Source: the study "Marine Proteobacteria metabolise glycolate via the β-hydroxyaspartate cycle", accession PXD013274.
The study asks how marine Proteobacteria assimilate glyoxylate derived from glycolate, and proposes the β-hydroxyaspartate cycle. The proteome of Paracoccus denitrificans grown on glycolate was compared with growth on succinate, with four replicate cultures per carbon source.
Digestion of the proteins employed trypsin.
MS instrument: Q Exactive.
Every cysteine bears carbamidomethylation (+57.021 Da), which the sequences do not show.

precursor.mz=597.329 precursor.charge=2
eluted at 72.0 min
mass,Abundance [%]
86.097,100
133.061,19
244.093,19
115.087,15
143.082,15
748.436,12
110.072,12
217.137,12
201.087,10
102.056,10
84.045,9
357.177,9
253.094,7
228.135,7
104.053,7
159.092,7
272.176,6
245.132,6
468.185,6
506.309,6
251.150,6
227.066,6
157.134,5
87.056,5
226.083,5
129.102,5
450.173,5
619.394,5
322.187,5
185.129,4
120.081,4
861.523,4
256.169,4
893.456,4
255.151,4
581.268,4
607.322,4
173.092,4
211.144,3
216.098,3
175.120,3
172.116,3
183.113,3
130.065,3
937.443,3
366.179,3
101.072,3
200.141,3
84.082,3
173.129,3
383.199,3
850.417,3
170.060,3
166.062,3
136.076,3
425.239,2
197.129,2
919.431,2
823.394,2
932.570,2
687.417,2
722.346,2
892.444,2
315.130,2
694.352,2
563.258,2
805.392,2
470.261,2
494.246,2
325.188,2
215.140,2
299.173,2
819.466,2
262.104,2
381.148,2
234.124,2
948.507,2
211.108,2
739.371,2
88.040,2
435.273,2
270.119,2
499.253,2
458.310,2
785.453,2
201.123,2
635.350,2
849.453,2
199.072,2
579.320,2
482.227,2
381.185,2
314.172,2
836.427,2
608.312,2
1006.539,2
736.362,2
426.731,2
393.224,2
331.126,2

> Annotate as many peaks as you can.
86.10	immonium L/I
133.06	y1
244.09	y2-H2O
748.44	b7
110.07	immonium H
102.06	immonium E
84.05	immonium E-H2O
506.31	b5
251.15	b2
87.06	immonium N
619.39	b6
322.19	b3
861.52	b8
315.13	y3-H2O
262.10	y2
435.27	b4
314.17	int(ALE)
393.22	int(HALA)

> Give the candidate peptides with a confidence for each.
IHALALELAEN 99%

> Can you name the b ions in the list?
b2, b3, b4, b5, b6, b7 and b8.

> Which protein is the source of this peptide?
BolA family protein (Pden_1875, A1B376), residues 73 to 83.